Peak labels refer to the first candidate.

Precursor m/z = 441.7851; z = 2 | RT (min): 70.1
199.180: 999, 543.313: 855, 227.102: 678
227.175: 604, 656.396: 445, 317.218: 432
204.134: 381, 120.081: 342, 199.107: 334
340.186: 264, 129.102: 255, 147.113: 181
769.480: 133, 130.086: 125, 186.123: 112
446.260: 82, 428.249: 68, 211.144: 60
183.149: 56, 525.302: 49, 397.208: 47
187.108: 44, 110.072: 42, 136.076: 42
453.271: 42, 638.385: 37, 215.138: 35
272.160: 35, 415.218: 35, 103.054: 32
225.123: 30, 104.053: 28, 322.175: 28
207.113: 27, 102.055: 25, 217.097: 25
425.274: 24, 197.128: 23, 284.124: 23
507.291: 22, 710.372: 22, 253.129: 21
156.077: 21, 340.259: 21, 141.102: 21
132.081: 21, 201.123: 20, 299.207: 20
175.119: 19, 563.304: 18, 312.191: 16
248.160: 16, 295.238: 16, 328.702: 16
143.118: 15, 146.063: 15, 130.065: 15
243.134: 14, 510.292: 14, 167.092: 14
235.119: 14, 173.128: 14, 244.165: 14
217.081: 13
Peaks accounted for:
147.11 → y1 +K
204.13 → y2 +G
317.22 → y3 +L
446.26 → y4 +E
543.31 → y5 +P
272.16 → y5^2+
656.40 → y6 +I
328.70 → y6^2+
769.48 → y7 +L
227.18 → b2 +IL
340.26 → b3 +I
129.10 → y1-H2O
130.09 → y1-NH3
186.12 → y2-H2O
187.11 → y2-NH3
299.21 → y3-H2O
428.25 → y4-H2O
525.30 → y5-H2O
638.39 → y6-H2O
199.18 → a2
183.15 → int(IP-CO)
199.11 → int(PE-CO)
211.14 → int(IP)
215.14 → int(EL-CO)
225.12 → int(EL-H2O)
227.10 → int(PE)
243.13 → int(EL)
322.18 → int(IPE-H2O)
340.19 → int(IPE)
397.21 → int(PELG)
453.27 → int(LIPE)
102.06 → imm(E)
Possible sequences:
1. ILIPELGK, 0.99
Modified residues: none; Molecular formula: C42H75N9O11; Matched intensity: 87%; Backbone bonds with an ion: 7 of 7; Observed mass: 881.556 Da

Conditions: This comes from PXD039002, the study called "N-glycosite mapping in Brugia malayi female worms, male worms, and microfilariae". The sample comes from Brugia malayi. The study maps N-linked glycosylation sites across the proteome of the filarial parasite Brugia malayi at three host stages: adult female worms, adult male worms and microfilariae. Tryptic peptides were deglycosylated with PNGase F in 18O water, either without enrichment (total) or after Fbs1-GYR enrichment of N-glycopeptides. Each stage sample was a pooled lysate analysed in technical triplicate. Experimental condition: material: microfilariae; time: microfilariae; treatment: PNGase F deglycosylation in 18O water; extract: total tryptic peptides (no enrichment). The digest was prepared with trypsin. Recorded with HCD fragmentation (instrument: Q Exactive).